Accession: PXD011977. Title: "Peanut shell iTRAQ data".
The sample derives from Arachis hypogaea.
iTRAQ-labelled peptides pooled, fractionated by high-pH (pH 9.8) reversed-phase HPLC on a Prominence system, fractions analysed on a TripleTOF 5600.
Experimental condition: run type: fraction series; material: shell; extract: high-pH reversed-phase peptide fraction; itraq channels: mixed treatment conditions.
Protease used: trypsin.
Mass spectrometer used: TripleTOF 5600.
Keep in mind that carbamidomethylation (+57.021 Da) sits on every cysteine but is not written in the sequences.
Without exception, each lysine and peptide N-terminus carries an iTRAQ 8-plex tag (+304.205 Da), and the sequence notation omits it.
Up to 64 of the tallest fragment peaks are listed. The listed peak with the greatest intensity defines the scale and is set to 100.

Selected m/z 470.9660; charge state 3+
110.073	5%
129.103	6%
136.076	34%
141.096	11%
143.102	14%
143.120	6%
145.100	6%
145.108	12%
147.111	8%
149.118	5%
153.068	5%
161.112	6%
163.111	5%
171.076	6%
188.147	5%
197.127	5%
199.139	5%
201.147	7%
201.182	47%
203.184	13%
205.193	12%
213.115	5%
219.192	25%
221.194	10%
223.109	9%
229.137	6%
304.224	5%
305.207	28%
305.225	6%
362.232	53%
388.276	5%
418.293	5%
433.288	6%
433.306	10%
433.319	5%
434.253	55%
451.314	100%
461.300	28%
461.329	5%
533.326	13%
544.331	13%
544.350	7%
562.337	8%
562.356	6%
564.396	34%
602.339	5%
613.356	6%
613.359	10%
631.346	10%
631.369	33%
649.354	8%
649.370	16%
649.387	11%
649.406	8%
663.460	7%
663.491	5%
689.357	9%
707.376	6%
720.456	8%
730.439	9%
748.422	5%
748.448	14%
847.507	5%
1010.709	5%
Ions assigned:
- 451.314: y1 +K
- 564.396: y2 +I
- 663.460: y3 +V
- 362.232: b1 +G
- 461.300: b2 +V
- 562.356: b3 +T
- 649.387: b4 +S
- 748.448: b5 +V
- 847.507: b6 +V
- 544.331: b3-18
- 631.369: b4-18
- 730.439: b5-18
- 433.306: a2
- 720.456: a5
Proposed sequence: GVTSVVIK (very high)
Mods: only the fixed ones; Formula: C50[13C]14H115N15[15N]2O17; Theoretical neutral mass: 1409.9067 Da; Bond coverage: 7 of 7; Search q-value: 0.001